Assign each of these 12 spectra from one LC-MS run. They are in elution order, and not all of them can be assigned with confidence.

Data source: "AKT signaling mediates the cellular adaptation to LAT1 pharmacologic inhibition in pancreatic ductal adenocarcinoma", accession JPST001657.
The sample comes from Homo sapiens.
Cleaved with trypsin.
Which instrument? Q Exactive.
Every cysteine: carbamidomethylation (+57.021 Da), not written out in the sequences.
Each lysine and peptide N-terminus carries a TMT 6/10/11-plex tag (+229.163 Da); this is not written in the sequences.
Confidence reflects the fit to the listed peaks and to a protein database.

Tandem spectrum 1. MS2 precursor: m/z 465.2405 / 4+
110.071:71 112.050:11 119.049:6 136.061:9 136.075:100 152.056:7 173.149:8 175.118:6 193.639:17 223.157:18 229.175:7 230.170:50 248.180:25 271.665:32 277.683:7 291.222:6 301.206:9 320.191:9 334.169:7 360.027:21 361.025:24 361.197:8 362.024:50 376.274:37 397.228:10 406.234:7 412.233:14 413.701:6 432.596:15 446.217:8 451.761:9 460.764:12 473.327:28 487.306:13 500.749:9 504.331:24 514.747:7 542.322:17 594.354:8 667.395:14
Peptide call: RSS[Phospho]PPGHYYQK, 85%; else RS[Phospho]SPPGHYYQK, 15%
These differ only in where the modification sits.
Monoisotopic mass: 1856.9340 Da
Protein: OCIA domain-containing protein 1 (OCIAD1, Q9NX40)
Species: Homo sapiens
Order not shown by the fragments: S2-G6
Labelled peaks (first sequence): 110.071 imm. H | 136.075 imm. Y | 193.639 b1²⁺ | 230.170 cleaved tag | 271.665 b3-H3PO4²⁺ | 320.191 b4-H3PO4²⁺ | 376.274 y1 | 397.228 b6-H3PO4²⁺ | 446.217 b6²⁺ | 487.306 y2-NH3 | 504.331 y2 | 514.747 b7²⁺ | 542.322 b3-H3PO4 | 667.395 y3

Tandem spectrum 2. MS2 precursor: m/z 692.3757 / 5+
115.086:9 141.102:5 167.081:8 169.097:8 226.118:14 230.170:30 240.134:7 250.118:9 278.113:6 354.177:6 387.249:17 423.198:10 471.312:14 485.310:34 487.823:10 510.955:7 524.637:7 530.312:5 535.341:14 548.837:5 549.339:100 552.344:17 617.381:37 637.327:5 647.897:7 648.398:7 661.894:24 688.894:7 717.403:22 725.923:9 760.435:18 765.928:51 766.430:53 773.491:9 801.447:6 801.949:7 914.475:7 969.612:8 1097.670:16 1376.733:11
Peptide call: DKAPVQPQQS[Phospho]PAAAPGGTDEKPSGK, 99%
Monoisotopic mass: 3456.8425 Da
Protein: 26S proteasome non-ATPase regulatory subunit 2 (PSMD2, Q13200)
Species: Homo sapiens
Order not shown by the fragments: D1-A3, P4-V5, P7-Q8, S10-A13, G17-D19, P22-K25
Labelled peaks: 141.102 int(AP-CO) | 169.097 int(AP) | 226.118 int(QP) | 230.170 cleaved tag | 240.134 int(PAA) | 354.177 int(QPQ) | 387.249 b3²⁺ | 485.310 b5²⁺ | 487.823 y5²⁺ | 510.955 y11³⁺ | 549.339 b6²⁺ | 552.344 y6²⁺ | 617.381 y4 | 661.894 b8²⁺ | 688.894 y9²⁺ | 717.403 y10²⁺ | 725.923 b9²⁺ | 760.435 b10-H3PO4²⁺ | 765.928 y11²⁺ | 766.430 y11²⁺+i | 773.491 b3 | 801.447 y12²⁺ | 801.949 y12²⁺+i | 969.612 b5 | 1097.670 b6

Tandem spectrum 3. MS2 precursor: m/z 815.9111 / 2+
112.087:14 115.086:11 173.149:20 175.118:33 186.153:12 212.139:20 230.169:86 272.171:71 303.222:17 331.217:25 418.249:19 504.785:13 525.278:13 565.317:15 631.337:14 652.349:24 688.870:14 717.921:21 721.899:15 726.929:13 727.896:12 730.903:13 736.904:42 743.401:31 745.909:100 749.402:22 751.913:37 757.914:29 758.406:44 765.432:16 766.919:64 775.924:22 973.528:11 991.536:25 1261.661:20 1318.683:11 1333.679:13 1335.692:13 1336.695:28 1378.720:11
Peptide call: TSFSLSRPSS[Phospho]PR, 98%
Monoisotopic mass: 1629.8079 Da
Protein: RNA exonuclease 1 homolog (REXO1, Q8N1G1)
Species: Homo sapiens
Order not shown by the fragments: S6-R7, P8-S10
Labelled peaks: 112.087 imm. R-NH3 | 175.118 y1 | 230.169 cleaved tag | 272.171 y2 | 303.222 a1 | 331.217 b1 | 418.249 b2 | 504.785 b7²⁺ | 525.278 y5-H3PO4 | 565.317 b3 | 631.337 b10-H3PO4²⁺ | 652.349 b4 | 765.432 b5 | 766.919 prec-H3PO4²⁺ | 991.536 b7-NH3 | 1261.661 b10-H3PO4

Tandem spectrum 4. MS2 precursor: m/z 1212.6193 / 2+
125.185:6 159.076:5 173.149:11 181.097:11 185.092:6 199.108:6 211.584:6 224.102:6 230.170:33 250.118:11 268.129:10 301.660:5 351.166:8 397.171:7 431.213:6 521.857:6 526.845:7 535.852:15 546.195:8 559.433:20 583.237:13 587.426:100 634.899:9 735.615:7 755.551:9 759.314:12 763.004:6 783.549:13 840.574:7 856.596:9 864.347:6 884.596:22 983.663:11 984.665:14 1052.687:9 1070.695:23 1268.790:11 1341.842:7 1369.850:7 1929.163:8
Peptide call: KPVTVSPTTPTS[Phospho]PTEGEAS, 70%; else KPVTVSPTTPTSPT[Phospho]EGEAS, 10%; else KPVTVSPTTPTSPTEGEAS[Phospho], 5%
These differ only in where the modification sits.
Protein: Cytoplasmic dynein 1 light intermediate chain 1 (DYNC1LI1, Q9Y6G9)
Species: Homo sapiens
Labelled peaks (first sequence): 159.076 y2-H2O | 181.097 int(PT-H2O) | 185.092 int(SP) | 199.108 int(PT) | 230.170 cleaved tag | 559.433 a1 | 587.426 b1 | 755.551 a3 | 759.314 y8-H3PO4 | 783.549 b3 | 856.596 a4 | 884.596 b4 | 983.663 b5 | 1052.687 b6-H2O | 1070.695 b6 | 1268.790 b8 | 1341.842 a9 | 1369.850 b9

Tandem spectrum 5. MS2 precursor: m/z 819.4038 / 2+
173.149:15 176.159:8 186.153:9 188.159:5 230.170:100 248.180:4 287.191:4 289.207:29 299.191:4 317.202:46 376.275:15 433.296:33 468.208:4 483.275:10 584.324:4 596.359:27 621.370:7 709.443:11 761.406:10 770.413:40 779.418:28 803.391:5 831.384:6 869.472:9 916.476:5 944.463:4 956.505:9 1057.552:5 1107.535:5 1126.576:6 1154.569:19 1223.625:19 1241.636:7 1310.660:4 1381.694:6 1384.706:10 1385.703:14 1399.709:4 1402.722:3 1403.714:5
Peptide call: SPS[Phospho]TSCLYGK, 90%; else S[Phospho]PSTSCLYGK, 5%
These differ only in where the modification sits.
Monoisotopic mass: 1636.7938 Da
Protein: PH domain leucine-rich repeat-containing protein phosphatase 2 (PHLPP2, Q6ZVD8)
Species: Homo sapiens
Order not shown by the fragments: P2-S3
Labelled peaks (first sequence): 230.170 cleaved tag | 289.207 a1 | 317.202 b1 | 376.275 y1 | 433.296 y2 | 483.275 b3-H3PO4 | 584.324 b4-H3PO4 | 596.359 y3 | 709.443 y4 | 770.413 prec-H3PO4²⁺ | 831.384 b6-H3PO4 | 869.472 y5 | 944.463 b7-H3PO4 | 956.505 y6 | 1057.552 y7 | 1107.535 b8-H3PO4 | 1126.576 y8-H3PO4 | 1223.625 y9-H3PO4

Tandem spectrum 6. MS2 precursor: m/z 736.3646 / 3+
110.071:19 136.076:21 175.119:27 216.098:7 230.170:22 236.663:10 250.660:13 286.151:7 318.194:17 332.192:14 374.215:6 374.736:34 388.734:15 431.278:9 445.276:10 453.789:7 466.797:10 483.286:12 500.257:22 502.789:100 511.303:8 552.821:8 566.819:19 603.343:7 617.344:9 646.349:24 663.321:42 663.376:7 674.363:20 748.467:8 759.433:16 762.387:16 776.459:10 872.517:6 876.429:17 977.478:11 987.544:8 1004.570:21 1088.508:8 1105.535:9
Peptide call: RNYILDQTNVYGS[Phospho]AQR, 99%
Monoisotopic mass: 2206.0735 Da
Protein: Heterogeneous nuclear ribonucleoprotein U-like protein 1 (HNRNPUL1, Q9BUJ2)
Species: Homo sapiens
Order not shown by the fragments: R1-N2, V10-S13, A14-Q15
Labelled peaks: 136.076 imm. Y | 175.119 y1 | 216.098 int(TN) | 230.170 cleaved tag | 250.660 b2²⁺ | 286.151 y2-NH3 | 332.192 b3²⁺ | 374.215 y3 | 388.734 b4²⁺ | 445.276 b5²⁺ | 483.286 b2-NH3 | 500.257 y5-H3PO4 | 502.789 b6²⁺ | 566.819 b7²⁺ | 617.344 b8²⁺ | 646.349 b3-NH3 | 663.321 y6-H3PO4 | 663.376 b3 | 674.363 b9²⁺ | 748.467 a4 | 759.433 b4-NH3 | 762.387 y7-H3PO4 | 776.459 b4 | 872.517 b5-NH3 | 876.429 y8-H3PO4 | 977.478 y9-H3PO4 | 987.544 b6-NH3 | 1004.570 b6 | 1105.535 y10-H3PO4

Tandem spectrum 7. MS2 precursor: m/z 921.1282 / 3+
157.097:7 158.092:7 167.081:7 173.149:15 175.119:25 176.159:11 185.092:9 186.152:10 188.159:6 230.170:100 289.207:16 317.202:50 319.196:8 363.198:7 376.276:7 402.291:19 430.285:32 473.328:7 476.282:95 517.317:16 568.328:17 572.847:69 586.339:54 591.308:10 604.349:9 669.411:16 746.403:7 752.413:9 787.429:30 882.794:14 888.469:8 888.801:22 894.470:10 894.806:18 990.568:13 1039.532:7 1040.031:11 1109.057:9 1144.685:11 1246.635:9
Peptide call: SISS[Phospho]PSVSSETMDKPVDLSTR, 60%; else SISSPS[Phospho]VSSETMDKPVDLSTR, 25%; else SISSPSVS[Phospho]SETMDKPVDLSTR, 10%; else SISSPSVSS[Phospho]ETMDKPVDLSTR, 5%
These differ only in where the modification sits.
Protein: E3 SUMO-protein ligase RanBP2 (RANBP2, P49792)
Species: Homo sapiens
Labelled peaks (first sequence): 157.097 int(PS-CO) | 158.092 y1-NH3 | 167.081 int(PS-H2O) | 175.119 y1 | 185.092 int(PS) | 230.170 cleaved tag | 289.207 a1 | 317.202 b1 | 363.198 y3 | 402.291 a2 | 430.285 b2 | 476.282 y4 | 517.317 b3 | 572.847 y8²⁺ | 586.339 b4-H3PO4 | 591.308 y5 | 669.411 int(DKPV) | 746.403 y11²⁺ | 787.429 y7 | 888.469 prec-H3PO4³⁺ | 888.801 prec-H3PO4³⁺+i | 1039.532 y17²⁺ | 1040.031 y17²⁺+i | 1144.685 y8

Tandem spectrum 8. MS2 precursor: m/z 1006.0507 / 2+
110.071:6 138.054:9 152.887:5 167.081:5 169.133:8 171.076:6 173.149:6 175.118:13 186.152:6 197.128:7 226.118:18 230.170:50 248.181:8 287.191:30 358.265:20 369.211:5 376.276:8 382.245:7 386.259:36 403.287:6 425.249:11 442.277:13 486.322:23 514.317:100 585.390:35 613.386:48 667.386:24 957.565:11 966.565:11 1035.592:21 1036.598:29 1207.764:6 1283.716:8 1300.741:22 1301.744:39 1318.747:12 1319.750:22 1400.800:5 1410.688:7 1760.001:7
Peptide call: GVQVPVS[Phospho]PGTIPQPVAR, 99%
Monoisotopic mass: 2010.0866 Da
Protein: Protein Jade-1 (JADE1, Q6IE81)
Species: Homo sapiens
Order not shown by the fragments: P5-S7, P8-I11, P12-Q13, P14-A16
Labelled peaks: 169.133 int(VP-CO) | 175.118 y1 | 197.128 int(VP) | 226.118 int(PQ) | 230.170 cleaved tag | 287.191 b1 | 358.265 a2 | 369.211 int(PGTI) | 386.259 b2 | 425.249 y4-NH3 | 442.277 y4 | 486.322 a3 | 514.317 b3 | 585.390 a4 | 613.386 b4 | 667.386 y6 | 1035.592 y10 | 1300.741 y13-H3PO4

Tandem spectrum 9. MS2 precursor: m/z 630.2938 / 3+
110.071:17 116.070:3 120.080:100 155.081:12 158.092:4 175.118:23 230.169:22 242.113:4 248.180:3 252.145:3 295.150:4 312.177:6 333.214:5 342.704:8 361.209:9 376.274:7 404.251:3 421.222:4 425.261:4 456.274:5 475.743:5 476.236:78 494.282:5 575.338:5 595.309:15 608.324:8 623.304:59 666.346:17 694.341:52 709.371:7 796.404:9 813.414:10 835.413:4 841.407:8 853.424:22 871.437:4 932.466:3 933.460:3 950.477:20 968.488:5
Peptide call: MDFAFPGSTNS[Phospho]LHR, 98%
Monoisotopic mass: 1887.8542 Da
Protein: Integrin beta-4 (ITGB4, P16144)
Species: Homo sapiens
Order not shown by the fragments: P6-S11
Labelled peaks: 110.071 imm. H | 120.080 imm. F | 155.081 int(PG) | 158.092 y1-NH3 | 175.118 y1 | 230.169 cleaved tag | 242.113 int(PGS) | 295.150 y2-NH3 | 312.177 y2 | 333.214 a1 | 361.209 b1 | 425.261 y3 | 475.743 y9-H3PO4²⁺ | 476.236 b2 | 494.282 y4-H3PO4 | 595.309 a3 | 608.324 y5-H3PO4 | 623.304 b3 | 666.346 a4 | 694.341 b4 | 709.371 y6-H3PO4 | 796.404 y7-H3PO4 | 813.414 a5 | 841.407 b5 | 853.424 y8-H3PO4 | 950.477 y9-H3PO4

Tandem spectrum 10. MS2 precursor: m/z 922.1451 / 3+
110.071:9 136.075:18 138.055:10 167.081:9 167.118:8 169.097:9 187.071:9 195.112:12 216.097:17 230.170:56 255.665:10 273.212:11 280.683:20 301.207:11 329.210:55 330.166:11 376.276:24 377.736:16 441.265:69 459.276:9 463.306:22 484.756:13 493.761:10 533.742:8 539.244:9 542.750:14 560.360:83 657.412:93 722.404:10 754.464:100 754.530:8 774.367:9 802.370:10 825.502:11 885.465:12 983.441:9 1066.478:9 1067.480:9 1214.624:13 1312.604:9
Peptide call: AAS[Phospho]PPSYTLDLGESQLAPPPSK, 98%
Monoisotopic mass: 2763.4138 Da
Protein: Striatin-interacting protein 2 (STRIP2, Q9ULQ0)
Species: Homo sapiens
Order not shown by the fragments: A2-S3, P4-Y7, T8-D10, L11-L16
Labelled peaks: 136.075 imm. Y | 167.118 int(PP-CO) | 169.097 int(AP) | 187.071 int(GE) | 195.112 int(PP) | 216.097 int(SQ) | 230.170 cleaved tag | 273.212 a1 | 280.683 y3²⁺ | 301.207 b1 | 329.210 y4²⁺ | 330.166 int(TLD) | 376.276 y1 | 377.736 y5²⁺ | 441.265 b3-H3PO4 | 463.306 y2 | 539.244 b3 | 560.360 y3 | 657.412 y4 | 722.404 b6-H3PO4 | 754.464 y5 | 802.370 b6-H2O | 825.502 y6 | 885.465 b7-H3PO4 | 983.441 b7 | 1066.478 b8-H2O | 1067.480 b8-H2O+i | 1214.624 b10-H3PO4 | 1312.604 b10

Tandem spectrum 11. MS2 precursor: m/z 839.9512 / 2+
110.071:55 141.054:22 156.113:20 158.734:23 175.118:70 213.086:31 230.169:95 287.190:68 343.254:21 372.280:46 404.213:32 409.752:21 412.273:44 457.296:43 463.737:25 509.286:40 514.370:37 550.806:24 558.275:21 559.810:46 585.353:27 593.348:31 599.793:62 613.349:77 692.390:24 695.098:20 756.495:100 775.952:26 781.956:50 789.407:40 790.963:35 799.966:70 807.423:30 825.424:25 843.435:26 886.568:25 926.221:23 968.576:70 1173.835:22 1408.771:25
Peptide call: GLGSS[Phospho]PDLELLLR, 85%; else GLGS[Phospho]SPDLELLLR, 15%
These differ only in where the modification sits.
Monoisotopic mass: 1677.8905 Da
Protein: Solute carrier family 35 member C2 (SLC35C2, Q9NQQ7)
Species: Homo sapiens
Order not shown by the fragments: L2-G3, S4-S5, P6-D7, L8-E9
Labelled peaks (first sequence): 175.118 y1 | 230.169 cleaved tag | 287.190 b1 | 372.280 a2 | 457.296 b3 | 514.370 y4 | 613.349 b5-H3PO4 | 756.495 y6 | 790.963 prec-H3PO4²⁺ | 825.424 b7-H3PO4 | 968.576 y8

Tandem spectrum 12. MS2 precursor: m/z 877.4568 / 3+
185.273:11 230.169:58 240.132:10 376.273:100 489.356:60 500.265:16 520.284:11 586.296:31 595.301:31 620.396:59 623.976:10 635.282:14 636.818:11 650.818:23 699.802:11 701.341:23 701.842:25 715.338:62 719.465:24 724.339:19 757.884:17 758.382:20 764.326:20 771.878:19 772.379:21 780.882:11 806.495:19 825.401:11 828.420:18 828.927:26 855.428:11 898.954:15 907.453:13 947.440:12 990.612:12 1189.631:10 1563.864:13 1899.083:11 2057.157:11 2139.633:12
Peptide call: S[Phospho]NSGRELTDEEILASVMIK, 50%; else SNS[Phospho]GRELTDEEILASVMIK, 35%; else SNSGRELT[Phospho]DEEILASVMIK, 10%
These differ only in where the modification sits.
Protein: WD repeat-containing protein 44 (WDR44, Q5JSH3)
Species: Homo sapiens
Labelled peaks (first sequence): 230.169 cleaved tag | 376.273 y1 | 489.356 y2 | 500.265 b3-H3PO4 | 586.296 b9-H3PO4²⁺ | 620.396 y3 | 635.282 b9²⁺ | 650.818 b10-H3PO4²⁺ | 699.802 b10²⁺ | 715.338 b11-H3PO4²⁺ | 719.465 y4 | 764.326 b11²⁺ | 771.878 b12-H3PO4²⁺ | 772.379 b12-H3PO4²⁺+i | 806.495 y5 | 828.420 b13-H3PO4²⁺ | 828.927 b13-H3PO4²⁺+i | 907.453 b15-H3PO4²⁺ | 947.440 b15-H2O²⁺ | 990.612 y7